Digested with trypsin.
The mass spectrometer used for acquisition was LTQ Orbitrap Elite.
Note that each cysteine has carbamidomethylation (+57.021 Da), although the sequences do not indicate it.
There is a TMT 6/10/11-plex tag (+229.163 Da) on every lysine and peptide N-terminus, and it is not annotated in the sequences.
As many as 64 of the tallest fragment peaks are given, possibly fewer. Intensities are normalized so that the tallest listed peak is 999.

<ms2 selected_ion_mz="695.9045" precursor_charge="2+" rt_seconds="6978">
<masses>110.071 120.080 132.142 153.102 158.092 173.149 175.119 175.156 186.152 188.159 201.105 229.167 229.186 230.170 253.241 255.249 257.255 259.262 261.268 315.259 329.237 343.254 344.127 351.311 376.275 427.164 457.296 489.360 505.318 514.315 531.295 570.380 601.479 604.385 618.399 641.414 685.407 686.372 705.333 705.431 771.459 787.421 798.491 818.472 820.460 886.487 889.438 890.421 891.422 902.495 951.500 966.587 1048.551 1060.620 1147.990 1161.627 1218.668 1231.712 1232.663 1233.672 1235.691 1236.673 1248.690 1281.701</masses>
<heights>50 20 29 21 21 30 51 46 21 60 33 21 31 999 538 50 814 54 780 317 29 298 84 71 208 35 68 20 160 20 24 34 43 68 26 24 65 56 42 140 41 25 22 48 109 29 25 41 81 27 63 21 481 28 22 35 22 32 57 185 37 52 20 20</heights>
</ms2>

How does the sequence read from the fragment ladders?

The 2+ precursor ion, m/z 695.9045, has neutral mass 1389.794 Da.

y-ion series, C-terminus onward, starting at 19.018 (water plus a proton):
y1 376.275: +357.257 = K(+229.16)
y2 505.318: +129.043 = E
y3 604.385: +99.067 = V
y4 705.431: +101.046 = T
y5 820.460: +115.029 = D
y6 951.500: +131.040 = M
y7 1048.551: +97.051 = P
How far from the last y ion to MH+? 342.25 = L/I with the terminal +229.16

b ladder from the N-terminus, baseline proton = 1.007:
b1 343.254: +342.247 = L/I with the terminal +229.16
b ion 686.372: +343.118 = a gap that this step does not resolve
b ion 787.421: +101.049 = T
b ion 886.487: +99.066 = V
MH+ - H2O - last b ion: 486.30 = perhaps E + K(+229.16) (order unknown)

LPMDTVEK, calculated mass 1389.794 Da, is the peptide that was matched. Telling L from I takes more than these masses.

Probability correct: 99%
Peak assignments:
y1 +K: 376.275
y2 +E: 505.318
y3 +V: 604.385
y4 +T: 705.431
y5 +D: 820.460
y6 +M: 951.500
y7 +P: 1048.551
b1 +L: 343.254
b4 +PMD: 686.372
b5 +T: 787.421
b6 +V: 886.487
a1: 315.259
internal PMD: 344.127
cleaved tag: 230.170
Likely also present: LNIDLQECR [z=2] - y1 175.119, b2 457.296, b3 570.380, b4 685.407, y5 705.333, b5 798.491